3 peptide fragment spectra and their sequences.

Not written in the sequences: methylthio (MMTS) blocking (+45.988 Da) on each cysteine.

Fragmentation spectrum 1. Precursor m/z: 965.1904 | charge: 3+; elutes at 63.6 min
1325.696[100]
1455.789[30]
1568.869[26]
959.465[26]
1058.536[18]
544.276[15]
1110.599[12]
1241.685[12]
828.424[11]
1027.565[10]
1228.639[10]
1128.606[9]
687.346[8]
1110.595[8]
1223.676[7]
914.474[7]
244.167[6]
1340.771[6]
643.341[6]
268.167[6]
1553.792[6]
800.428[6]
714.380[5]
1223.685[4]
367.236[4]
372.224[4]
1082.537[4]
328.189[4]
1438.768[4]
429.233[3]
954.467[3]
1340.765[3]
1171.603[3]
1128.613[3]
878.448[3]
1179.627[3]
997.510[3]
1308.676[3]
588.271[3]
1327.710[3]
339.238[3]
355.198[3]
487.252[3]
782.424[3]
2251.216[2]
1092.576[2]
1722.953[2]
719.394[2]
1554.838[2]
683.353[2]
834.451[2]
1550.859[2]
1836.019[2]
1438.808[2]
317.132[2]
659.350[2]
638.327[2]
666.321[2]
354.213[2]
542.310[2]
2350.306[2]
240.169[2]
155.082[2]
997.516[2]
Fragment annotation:
| m/z | ion |
|---|---|
| 244.167 | y2 +PK |
| 372.224 | y3 +Q |
| 487.252 | y4 +D |
| 544.276 | y5 +G |
| 643.341 | y6 +V |
| 714.380 | y7 +A |
| 828.424 | y8 +N |
| 959.465 | y9 +M |
| 1058.536 | y10 +V |
| 1171.603 | y11 +L |
| 1228.639 | y12 +G |
| 1325.696 | y13 +P |
| 1438.768 | y14 +L |
| 1553.792 | y15 +D |
| 588.271 | b5 |
| 687.346 | b6 +V |
| 800.428 | b7 +L |
| 914.474 | b8 +N |
| 1027.565 | b9 +L |
| 1128.606 | b10 +T |
| 1241.685 | b11 +L |
| 1340.765 | b12 +V |
| 1455.789 | b13 +D |
| 1568.869 | b14 +L |
| 1722.953 | b16 +PG |
| 1836.019 | b17 +L |
| 2251.216 | b21 |
| 2350.306 | b22 +V |
| 354.213 | y3-H2O |
| 355.198 | y3-NH3 |
| 1308.676 | y13-NH3 |
| 782.424 | b7-H2O |
| 1110.595 | b10-H2O |
| 1223.676 | b11-H2O |
| 719.394 | b13-H2O++ |
| 1550.859 | b14-H2O |
| 659.350 | a6 |
| 155.082 | internal-PG |
| 268.167 | internal-LPG |
| 317.132 | internal-MNA |
| 328.189 | internal-LVD |
| 367.236 | internal-PGLV |
| 429.233 | internal-TLVD |
Leading candidate: IYSSHVLNLTLVDLPGLVMNAVGDQPK
Reliability: 99%
Could also be: none close
Bond coverage: 21 of 26

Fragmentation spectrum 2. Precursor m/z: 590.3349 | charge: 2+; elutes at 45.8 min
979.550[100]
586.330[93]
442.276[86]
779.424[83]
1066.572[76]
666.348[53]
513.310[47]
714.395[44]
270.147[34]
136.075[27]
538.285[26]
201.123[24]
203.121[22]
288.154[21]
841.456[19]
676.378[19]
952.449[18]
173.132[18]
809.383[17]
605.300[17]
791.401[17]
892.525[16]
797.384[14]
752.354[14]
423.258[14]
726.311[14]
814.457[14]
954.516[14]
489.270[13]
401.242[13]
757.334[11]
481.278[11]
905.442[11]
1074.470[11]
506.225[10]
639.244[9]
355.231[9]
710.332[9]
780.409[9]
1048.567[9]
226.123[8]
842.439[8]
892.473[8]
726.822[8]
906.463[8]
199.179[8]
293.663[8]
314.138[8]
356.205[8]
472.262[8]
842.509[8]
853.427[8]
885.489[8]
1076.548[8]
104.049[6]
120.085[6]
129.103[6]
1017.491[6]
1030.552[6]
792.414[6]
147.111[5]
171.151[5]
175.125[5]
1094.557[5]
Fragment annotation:
| m/z | ion |
|---|---|
| 147.111 | y1 +K |
| 423.258 | y3 +YL |
| 538.285 | y4 +D |
| 666.348 | y5 +Q |
| 779.424 | y6 +L |
| 892.525 | y7 +L |
| 979.550 | y8 +S |
| 1066.572 | y9 +S |
| 201.123 | b2 +LS |
| 288.154 | b3 +S |
| 401.242 | b4 +L |
| 129.103 | y1-H2O |
| 481.278 | y8-H2O++ |
| 1048.567 | y9-H2O |
| 270.147 | b3-H2O |
| 173.132 | a2 |
| 355.231 | internal-LLQ |
| 136.075 | immonium Y |
Leading candidate: LSSLLQDYLK
Reliability: 99%
Could also be: none close
Bond coverage: 8 of 9; Protein: Uncharacterized protein (Tb11.02.5780, Q384M7)

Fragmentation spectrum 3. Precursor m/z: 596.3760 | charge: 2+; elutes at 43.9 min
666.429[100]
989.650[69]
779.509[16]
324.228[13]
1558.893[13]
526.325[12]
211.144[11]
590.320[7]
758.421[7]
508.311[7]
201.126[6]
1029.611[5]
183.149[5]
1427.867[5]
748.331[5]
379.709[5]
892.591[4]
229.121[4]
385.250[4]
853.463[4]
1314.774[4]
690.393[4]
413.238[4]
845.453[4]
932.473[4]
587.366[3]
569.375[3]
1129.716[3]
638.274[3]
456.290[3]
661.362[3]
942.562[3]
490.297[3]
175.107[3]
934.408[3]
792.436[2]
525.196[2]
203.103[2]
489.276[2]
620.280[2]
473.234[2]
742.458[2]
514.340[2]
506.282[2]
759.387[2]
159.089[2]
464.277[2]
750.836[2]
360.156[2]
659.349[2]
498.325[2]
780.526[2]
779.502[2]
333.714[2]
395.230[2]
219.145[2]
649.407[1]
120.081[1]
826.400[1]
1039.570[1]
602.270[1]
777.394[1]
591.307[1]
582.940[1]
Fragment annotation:
| m/z | ion |
|---|---|
| 385.250 | y3 +PLR |
| 456.290 | y4 +A |
| 569.375 | y5 +L |
| 666.429 | y6 +P |
| 333.714 | y6++ |
| 779.509 | y7 +L |
| 892.591 | y8 +L |
| 989.650 | y9 +P |
| 203.103 | b2 +TT |
| 413.238 | b4 +PL |
| 526.325 | b5 +L |
| 649.407 | y6-NH3 |
| 395.230 | b4-H2O |
| 508.311 | b5-H2O |
| 175.107 | a2 |
| 498.325 | a5 |
| 587.366 | precursor-H2O++ |
| 183.149 | internal-PL-CO |
| 211.144 | internal-PL |
| 324.228 | internal-PLL |
| 780.526 | y7 M+1 |
Leading candidate: TTPLLPLAPLR
Reliability: 95%
Could also be: none close
Bond coverage: 7 of 10; Protein: ATP-dependent RNA helicase, putative (Tb11.02.1930, Q385X9)

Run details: Species of origin: Trypanosoma brucei. The study examines how PIH proteins, acting as cytoplasmic assembly factors, contribute to outer dynein arm assembly in Trypanosoma brucei. Proximity labelling (BioID) of four PIH proteins was performed, and cytosolic outer dynein arm complexes were pulled down via YFP-tagged intermediate chain IC1 from wild-type and PIH1D1 RNAi-depleted cells (72 h induction) to identify interactors. Sample conditions: genotype: PIH1D1 RNAi knockdown. Enzyme used for proteolysis: trypsin. The data come from TripleTOF 5600.